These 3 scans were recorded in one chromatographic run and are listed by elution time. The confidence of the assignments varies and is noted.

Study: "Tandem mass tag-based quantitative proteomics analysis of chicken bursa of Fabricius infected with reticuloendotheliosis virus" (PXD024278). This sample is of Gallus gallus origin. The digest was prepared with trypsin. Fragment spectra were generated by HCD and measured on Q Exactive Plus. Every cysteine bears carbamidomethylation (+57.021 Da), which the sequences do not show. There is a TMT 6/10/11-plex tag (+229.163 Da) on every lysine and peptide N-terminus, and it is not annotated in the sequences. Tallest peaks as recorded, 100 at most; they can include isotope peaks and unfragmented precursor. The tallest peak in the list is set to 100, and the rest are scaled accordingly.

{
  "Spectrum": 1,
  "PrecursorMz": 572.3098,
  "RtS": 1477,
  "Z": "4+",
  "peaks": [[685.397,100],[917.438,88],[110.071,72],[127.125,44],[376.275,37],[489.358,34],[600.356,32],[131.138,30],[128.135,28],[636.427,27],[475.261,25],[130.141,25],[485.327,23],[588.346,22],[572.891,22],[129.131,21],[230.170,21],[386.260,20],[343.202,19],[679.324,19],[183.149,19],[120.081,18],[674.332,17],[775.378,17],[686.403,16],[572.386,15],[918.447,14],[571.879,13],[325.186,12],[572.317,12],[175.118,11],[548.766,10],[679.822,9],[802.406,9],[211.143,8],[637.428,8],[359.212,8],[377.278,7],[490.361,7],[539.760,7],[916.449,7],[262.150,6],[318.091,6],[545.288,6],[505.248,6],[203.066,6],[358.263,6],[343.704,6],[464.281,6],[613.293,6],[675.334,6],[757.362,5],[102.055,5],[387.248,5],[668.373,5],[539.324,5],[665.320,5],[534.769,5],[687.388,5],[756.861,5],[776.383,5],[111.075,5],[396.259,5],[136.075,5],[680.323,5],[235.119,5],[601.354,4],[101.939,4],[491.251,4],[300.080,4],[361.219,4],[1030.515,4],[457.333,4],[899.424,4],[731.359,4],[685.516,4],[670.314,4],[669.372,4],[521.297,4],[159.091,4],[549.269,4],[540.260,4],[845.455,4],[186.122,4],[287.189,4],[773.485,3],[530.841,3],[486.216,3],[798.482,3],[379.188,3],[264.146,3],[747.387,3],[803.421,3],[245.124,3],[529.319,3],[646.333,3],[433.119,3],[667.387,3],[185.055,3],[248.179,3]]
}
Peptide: EWETPHSFNPGHFLK via the M+2 peak
Estimated probability: 90%
Calculated monoisotopic mass: 2283.1842 Da
Assigned peaks: 110.071 is immonium H | 127.125 is reporter ion | 376.275 is y1 | 489.358 is y2 | 131.138 is reporter ion | 128.135 is reporter ion | 636.427 is y3 | 130.141 is reporter ion | 129.131 is reporter ion | 230.170 is whole tag | 679.324 is b9++ | 120.081 is immonium F | 674.332 is b3 | 775.378 is b4 | 548.766 is b7++ | 679.822 is b9++ M+1 | 637.428 is y3 M+1 | 359.212 is b1 | 377.278 is y1 M+1 | 490.361 is y2 M+1 | 539.760 is b7-H2O++ | 545.288 is b2 | 505.248 is b6++ | 358.263 is y1-H2O | 464.281 is y6++ | 613.293 is b8-H2O++ | 675.334 is b3 M+1 | 757.362 is b4-H2O | 102.055 is immonium E | 387.248 is y4++ | 776.383 is b4 M+1 | 111.075 is immonium H M+1 | 680.323 is b9++ M+2 | 670.314 is b9-H2O++ | 521.297 is y7++ | 159.091 is immonium W | 549.269 is b7++ M+1 | 540.260 is b7-H2O++ M+1 | 773.485 is y4 | 747.387 is a4 | 646.333 is a3

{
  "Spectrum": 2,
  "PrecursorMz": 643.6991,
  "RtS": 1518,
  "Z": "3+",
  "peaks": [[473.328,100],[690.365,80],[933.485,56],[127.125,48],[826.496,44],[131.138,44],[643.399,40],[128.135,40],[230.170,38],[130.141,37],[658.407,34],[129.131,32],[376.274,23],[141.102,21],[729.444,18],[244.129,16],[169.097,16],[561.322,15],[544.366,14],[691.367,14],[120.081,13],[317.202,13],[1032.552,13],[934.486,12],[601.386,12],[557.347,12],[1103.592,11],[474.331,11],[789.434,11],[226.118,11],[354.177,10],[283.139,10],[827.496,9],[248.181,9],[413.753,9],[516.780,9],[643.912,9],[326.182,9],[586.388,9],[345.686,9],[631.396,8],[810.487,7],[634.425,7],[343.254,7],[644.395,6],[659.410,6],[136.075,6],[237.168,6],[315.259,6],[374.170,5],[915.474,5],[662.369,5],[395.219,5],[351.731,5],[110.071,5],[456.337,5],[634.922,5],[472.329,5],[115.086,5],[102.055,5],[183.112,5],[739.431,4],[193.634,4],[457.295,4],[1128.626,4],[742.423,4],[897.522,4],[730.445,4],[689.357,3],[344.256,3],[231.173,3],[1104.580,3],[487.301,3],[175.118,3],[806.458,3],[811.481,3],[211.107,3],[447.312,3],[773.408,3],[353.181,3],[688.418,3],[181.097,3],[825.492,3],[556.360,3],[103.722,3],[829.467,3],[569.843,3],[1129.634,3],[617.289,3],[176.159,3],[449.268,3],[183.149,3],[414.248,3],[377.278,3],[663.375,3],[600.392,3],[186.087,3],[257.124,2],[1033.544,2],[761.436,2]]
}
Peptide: no peptide assigned

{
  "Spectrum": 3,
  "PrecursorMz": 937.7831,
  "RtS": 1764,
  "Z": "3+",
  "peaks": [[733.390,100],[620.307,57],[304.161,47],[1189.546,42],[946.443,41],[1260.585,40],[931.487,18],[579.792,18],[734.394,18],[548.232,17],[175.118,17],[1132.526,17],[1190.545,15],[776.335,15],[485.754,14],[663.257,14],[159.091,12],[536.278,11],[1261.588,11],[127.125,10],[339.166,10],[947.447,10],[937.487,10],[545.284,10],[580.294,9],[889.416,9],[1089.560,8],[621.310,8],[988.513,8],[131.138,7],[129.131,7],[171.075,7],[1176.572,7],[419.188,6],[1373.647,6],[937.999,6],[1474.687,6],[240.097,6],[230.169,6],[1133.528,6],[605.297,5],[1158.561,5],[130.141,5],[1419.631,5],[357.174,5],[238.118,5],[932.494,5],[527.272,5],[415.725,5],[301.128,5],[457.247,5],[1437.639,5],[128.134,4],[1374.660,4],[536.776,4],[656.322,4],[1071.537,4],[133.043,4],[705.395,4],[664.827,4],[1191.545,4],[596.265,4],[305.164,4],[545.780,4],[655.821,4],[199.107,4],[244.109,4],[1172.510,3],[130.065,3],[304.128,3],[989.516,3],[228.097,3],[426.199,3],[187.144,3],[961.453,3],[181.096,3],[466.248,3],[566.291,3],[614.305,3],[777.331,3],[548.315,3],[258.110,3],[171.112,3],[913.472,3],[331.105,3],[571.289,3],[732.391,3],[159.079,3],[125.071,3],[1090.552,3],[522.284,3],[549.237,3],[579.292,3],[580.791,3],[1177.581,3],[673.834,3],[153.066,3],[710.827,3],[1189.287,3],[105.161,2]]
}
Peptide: TSSDLPTGTSCTIAGWGLIDEDER via the M+1 peak
Estimated probability: 99%
Calculated monoisotopic mass: 2809.3279 Da
Assigned peaks: 733.390 is b5 | 620.307 is b4 | 304.161 is y2 | 1189.546 is y10 | 946.443 is y8 | 1260.585 is y11 | 931.487 is b7 | 734.394 is b5 M+1 | 548.232 is y4 | 175.118 is y1 | 1132.526 is y9 | 1190.545 is y10 M+1 | 776.335 is y6 | 663.257 is y5 | 159.091 is immonium W | 1261.588 is y11 M+1 | 127.125 is reporter ion | 947.447 is y8 M+1 | 889.416 is y7 | 1089.560 is b9 | 621.310 is b4 M+1 | 988.513 is b8 | 131.138 is reporter ion | 129.131 is reporter ion | 419.188 is y3 | 230.169 is whole tag | 1133.528 is y9 M+1 | 130.141 is reporter ion | 357.174 is internal PTGT | 932.494 is b7 M+1 | 301.128 is internal GWG | 128.134 is reporter ion | 133.043 is immonium C(cam) | 705.395 is a5 | 1191.545 is y10 M+2 | 305.164 is y2 M+1 | 199.107 is internal PT | 244.109 is internal GW | 1172.510 is y10-NH3 | 989.516 is b8 M+1 | 181.096 is internal PT-H2O | 777.331 is y6 M+1 | 171.112 is internal GL | 913.472 is b7-H2O | 549.237 is y4 M+1